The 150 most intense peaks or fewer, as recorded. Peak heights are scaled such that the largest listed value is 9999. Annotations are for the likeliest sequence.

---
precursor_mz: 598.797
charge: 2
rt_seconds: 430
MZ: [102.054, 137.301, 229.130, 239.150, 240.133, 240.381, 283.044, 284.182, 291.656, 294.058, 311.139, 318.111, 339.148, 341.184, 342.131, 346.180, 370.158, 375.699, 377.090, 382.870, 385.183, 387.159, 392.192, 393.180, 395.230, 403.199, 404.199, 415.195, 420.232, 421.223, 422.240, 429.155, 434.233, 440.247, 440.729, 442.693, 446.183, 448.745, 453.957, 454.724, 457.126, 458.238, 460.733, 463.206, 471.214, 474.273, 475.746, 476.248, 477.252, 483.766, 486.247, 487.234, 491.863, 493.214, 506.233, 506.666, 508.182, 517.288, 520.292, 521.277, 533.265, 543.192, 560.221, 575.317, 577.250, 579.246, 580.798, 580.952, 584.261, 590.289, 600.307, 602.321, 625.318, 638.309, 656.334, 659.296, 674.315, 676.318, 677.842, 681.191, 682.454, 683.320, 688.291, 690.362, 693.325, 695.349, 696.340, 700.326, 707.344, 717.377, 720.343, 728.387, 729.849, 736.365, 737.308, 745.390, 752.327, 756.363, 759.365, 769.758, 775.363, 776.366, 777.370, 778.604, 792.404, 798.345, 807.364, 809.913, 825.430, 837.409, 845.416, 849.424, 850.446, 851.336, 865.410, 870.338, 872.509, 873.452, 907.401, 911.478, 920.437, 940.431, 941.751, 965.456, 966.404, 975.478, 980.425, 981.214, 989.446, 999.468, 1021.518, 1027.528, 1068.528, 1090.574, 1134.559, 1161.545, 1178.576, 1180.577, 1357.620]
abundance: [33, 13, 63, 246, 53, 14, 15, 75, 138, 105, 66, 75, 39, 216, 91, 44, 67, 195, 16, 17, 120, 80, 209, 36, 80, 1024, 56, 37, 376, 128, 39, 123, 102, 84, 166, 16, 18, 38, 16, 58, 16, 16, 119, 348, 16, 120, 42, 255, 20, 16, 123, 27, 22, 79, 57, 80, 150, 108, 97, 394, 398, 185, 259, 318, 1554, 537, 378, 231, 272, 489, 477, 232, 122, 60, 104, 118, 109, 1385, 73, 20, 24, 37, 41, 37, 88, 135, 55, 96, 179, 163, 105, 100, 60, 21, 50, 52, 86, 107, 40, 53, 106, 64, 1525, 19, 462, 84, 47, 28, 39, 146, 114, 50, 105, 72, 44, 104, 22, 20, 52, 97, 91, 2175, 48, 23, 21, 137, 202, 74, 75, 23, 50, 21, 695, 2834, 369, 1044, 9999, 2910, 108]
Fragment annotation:
ion	m/z
y3 +QC[+57.0215]R	463.21
y4 +N	577.25
y5 +V	676.32
y6 +T	777.37
y7 +Y	940.43
y8 +K	1068.53
b3 +QKY	420.23
b4 +T	521.28
y3-NH3	446.18
y4-NH3	560.22
y5-NH3	659.30
y6-H2O	759.37
b2-H2O	239.15
b2-NH3	240.13
b3-NH3	403.20
b5-H2O	602.32
b7-NH3	845.42
p-NH3²⁺	590.29
b3-NH3 isotope	404.20
Top candidate: QKYTVNQC[+57.0215]R 99%
Intensity explained: 28% | Protein match: Ceruloplasmin (CP, P00450) | Protein positions: 711-719 | Residues the ladder does not order: Q7-R9

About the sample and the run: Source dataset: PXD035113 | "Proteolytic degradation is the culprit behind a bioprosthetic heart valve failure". organism=Homo sapiens. Cleaved with trypsin. The spectra were recorded on maXis.